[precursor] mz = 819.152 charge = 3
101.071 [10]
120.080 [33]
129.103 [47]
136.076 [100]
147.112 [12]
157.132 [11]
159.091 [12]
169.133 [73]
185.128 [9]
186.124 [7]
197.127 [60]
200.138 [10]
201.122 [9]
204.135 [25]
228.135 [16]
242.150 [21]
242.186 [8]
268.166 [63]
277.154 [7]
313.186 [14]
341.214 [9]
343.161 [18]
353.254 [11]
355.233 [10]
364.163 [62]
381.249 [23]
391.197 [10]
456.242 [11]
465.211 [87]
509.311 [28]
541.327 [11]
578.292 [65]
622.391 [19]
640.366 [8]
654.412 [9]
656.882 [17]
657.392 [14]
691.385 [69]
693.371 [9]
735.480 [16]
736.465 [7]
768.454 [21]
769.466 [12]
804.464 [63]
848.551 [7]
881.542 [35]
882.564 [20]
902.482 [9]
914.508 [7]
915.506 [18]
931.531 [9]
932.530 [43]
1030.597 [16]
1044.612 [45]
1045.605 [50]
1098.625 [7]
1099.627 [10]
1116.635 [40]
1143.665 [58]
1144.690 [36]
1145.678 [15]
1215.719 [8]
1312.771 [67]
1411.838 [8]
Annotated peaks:
| m/z | ion |
|---|---|
| 101.071 | imm. Q |
| 129.103 | y1-H2O |
| 136.076 | imm. Y |
| 147.112 | y1 |
| 157.132 | int AL-CO |
| 169.133 | int VP-CO |
| 185.128 | int AL |
| 186.124 | y2-H2O |
| 197.127 | int VP |
| 200.138 | int KA |
| 204.135 | y2 |
| 228.135 | int LN |
| 242.150 | int LQ |
| 242.186 | b2 |
| 268.166 | int PVA |
| 277.154 | int LY |
| 313.186 | int ALQ |
| 343.161 | int DLN |
| 355.233 | int LQL |
| 364.163 | y3 |
| 381.249 | int PVAL |
| 391.197 | int NLY |
| 456.242 | int LDLN |
| 465.211 | y4 |
| 509.311 | int PVALQ |
| 541.327 | b5 |
| 578.292 | y5 |
| 622.391 | int PVALQL |
| 654.412 | b6 |
| 656.882 | y12(2+) |
| 691.385 | y6 |
| 768.454 | b7 |
| 804.464 | y7 |
| 881.542 | b8 |
| 914.508 | y8-H2O |
| 915.506 | y8-NH3 |
| 932.530 | y8 |
| 1044.612 | b9 |
| 1045.605 | y9 |
| 1098.625 | y10-H2O |
| 1099.627 | y10-NH3 |
| 1116.635 | y10 |
| 1143.665 | b10 |
| 1215.719 | y11 |
| 1312.771 | y12 |
| 1411.838 | y13 |
Matches:
1. LKALDLNLYVPVALQLLLTC[Carbamidomethyl]GK (secure, 99%)
Chemical formula: C114H195N27O30S; Theoretical neutral mass: 2454.4284 Da; Intensity explained: 85%; Backbone bonds with an ion: 18 of 21

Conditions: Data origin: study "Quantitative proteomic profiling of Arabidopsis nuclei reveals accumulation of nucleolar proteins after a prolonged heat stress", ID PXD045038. The sample analysed here came from Arabidopsis thaliana. Conditions of this sample: strain: Col-0; material: seedling nuclei; time: 15-day-old seedlings; medium: MS medium with 1% sucrose; extract: nuclear protein extract. The peptides result from digestion with trypsin. Source instrument: Q Exactive Plus.